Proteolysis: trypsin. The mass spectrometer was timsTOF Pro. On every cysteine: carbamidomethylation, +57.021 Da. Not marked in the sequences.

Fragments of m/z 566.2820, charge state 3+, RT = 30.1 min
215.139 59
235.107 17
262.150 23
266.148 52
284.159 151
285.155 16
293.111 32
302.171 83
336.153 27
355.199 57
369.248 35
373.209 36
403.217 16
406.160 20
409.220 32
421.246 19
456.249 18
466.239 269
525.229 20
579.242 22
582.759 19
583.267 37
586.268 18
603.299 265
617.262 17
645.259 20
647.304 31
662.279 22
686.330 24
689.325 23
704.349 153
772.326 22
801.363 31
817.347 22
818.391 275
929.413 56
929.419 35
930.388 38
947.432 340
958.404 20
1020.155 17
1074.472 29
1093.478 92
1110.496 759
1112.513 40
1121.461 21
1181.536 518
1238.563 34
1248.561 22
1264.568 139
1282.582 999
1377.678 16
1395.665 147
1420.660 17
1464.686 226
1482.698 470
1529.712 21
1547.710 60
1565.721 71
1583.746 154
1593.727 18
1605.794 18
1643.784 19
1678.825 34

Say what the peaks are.
y2 (262.150), y3 (409.220), y4 (466.239), y5 (603.299), y6 (704.349), y7 (818.391), y8 (947.432), y9 (1110.496), y10 (1181.536), y11 (1282.582), y12 (1395.665), y13 (1482.698), y14 (1583.746), b2 (215.139), b3 (302.171), y5-NH3 (586.268), y6-H2O (686.330), y7-NH3 (801.363), y8-H2O (929.419), y9-NH3 (1093.478), y10-NH3(2+) (582.759), y11-H2O (1264.568), y12-H2O(2+) (689.325), y13-H2O (1464.686), b3-H2O (284.159), internal-AY (235.107), internal-YE (293.111), internal-TAY (336.153), internal-SITA (373.209), internal-TSIT (403.217)

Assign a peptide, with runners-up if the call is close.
{"LTSITAYENTHGFSR": 0.99}